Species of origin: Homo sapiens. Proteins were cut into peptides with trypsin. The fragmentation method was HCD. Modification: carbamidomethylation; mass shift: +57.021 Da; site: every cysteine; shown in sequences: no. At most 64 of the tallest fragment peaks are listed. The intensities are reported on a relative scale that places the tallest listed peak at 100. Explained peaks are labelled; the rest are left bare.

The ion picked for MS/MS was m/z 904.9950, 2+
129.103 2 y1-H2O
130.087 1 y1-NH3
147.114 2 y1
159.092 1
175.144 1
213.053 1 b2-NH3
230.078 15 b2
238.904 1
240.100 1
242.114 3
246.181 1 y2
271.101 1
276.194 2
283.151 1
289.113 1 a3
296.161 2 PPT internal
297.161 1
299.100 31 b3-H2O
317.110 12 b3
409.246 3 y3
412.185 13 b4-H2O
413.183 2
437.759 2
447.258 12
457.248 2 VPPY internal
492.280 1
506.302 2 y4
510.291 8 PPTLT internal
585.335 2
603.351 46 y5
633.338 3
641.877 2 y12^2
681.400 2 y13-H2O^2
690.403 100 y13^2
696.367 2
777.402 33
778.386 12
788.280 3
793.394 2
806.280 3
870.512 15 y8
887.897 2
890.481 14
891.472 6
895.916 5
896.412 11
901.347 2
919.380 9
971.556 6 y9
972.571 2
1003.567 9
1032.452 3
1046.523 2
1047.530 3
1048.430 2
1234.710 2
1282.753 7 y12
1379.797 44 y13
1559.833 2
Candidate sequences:
  NDSLPPTLTPAVPPYVK (high, 99%)
Elemental formula: C84H133N19O25
Precursor error: +1.9 ppm
Share of listed intensity explained: 66%
Bonds covered: 11 of 16
Protein match: Integral membrane protein GPR137B (GPR137B, O60478)
Protein positions: 26-42
Taxon: Homo sapiens
Neutral mass: 1807.975 Da